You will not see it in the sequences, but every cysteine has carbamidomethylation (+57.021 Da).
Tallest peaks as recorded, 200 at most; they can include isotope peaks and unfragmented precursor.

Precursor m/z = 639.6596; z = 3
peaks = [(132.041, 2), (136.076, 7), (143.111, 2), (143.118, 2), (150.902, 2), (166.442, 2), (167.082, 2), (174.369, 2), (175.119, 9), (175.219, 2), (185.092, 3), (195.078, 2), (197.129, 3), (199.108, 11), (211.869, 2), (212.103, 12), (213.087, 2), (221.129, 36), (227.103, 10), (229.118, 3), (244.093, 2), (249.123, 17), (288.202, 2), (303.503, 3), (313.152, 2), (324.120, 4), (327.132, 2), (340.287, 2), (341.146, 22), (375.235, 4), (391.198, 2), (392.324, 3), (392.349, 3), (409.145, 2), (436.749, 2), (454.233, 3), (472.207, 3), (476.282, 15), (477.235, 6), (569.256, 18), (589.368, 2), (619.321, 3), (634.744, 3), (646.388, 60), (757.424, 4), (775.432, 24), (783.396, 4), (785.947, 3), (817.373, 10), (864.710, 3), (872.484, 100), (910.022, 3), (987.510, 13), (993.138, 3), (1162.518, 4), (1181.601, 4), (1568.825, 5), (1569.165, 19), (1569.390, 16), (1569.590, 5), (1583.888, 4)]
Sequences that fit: {"TFLDPNEIDPEGLTSLR": 0.99}
Mods: none | Elemental formula: C84H133N21O30 | Theoretical neutral mass: 1915.9527 Da | Precursor mass error: +2.2 ppm | Intensity explained: 76% | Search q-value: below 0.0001 | Protein: Prolyl endopeptidase (W8GKU3) | Neutral mass: 1915.957 Da
Peak labels: 175.119 y1; 185.092 int DP-CO; 199.108 int PE-CO; 212.103 int PN; 213.087 int DP; 221.129 a2; 227.103 int PE; 229.118 int LD; 244.093 int NE; 249.123 b2; 288.202 y2; 327.132 int DPN; 341.146 int PNE; 375.235 y3; 436.749 y8++; 454.233 int PNEI; 472.207 int NEID; 476.282 y4; 477.235 b4; 569.256 int PNEID; 589.368 y5; 646.388 y6; 757.424 y7-H2O; 775.432 y7; 817.373 b7; 872.484 y8; 987.510 y9

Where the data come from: The sample analysed here came from Schistosoma mansoni. Conditions of this sample: material: esophageal fragment; time: adult, 45 days after mouse infection. Proteolytic enzyme: trypsin.